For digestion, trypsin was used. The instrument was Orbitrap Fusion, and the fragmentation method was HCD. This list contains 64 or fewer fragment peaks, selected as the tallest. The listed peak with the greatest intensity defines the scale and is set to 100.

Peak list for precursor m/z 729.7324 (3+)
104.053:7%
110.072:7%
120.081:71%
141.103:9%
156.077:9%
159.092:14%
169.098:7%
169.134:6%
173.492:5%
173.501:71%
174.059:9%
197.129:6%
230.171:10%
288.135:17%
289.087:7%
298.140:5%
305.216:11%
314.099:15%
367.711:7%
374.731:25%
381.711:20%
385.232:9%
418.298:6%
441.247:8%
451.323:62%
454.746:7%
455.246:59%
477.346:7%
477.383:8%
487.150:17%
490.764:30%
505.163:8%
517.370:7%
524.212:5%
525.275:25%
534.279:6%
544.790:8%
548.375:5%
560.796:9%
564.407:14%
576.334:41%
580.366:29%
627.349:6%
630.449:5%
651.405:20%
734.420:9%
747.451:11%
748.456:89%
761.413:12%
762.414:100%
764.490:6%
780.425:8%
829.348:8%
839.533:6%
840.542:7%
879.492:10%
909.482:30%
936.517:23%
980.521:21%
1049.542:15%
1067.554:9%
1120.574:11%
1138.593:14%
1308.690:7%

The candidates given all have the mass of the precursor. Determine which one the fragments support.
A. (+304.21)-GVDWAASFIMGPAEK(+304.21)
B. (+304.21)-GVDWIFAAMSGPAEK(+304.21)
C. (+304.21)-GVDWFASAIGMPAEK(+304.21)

C, i.e. (+304.21)-GVDWFASAIGMPAEK(+304.21).

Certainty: very high, 99%
Explained peaks: {"imm. M": 104.053, "imm. F": 120.081, "internal-PA-CO": 141.103, "imm. W": 159.092, "internal-PA": 169.098, "internal-PAE": 298.140, "cleaved tag": 305.216, "y4++": 374.731, "y1": 451.323, "b3": 576.334, "y2": 580.366, "y3": 651.405, "a4": 734.420, "y4": 748.456, "b4": 762.414, "y5": 879.492, "b5": 909.482, "y6": 936.517, "b6": 980.521, "b7-H2O": 1049.542, "b7": 1067.554, "b8-H2O": 1120.574, "b8": 1138.593, "b10": 1308.690}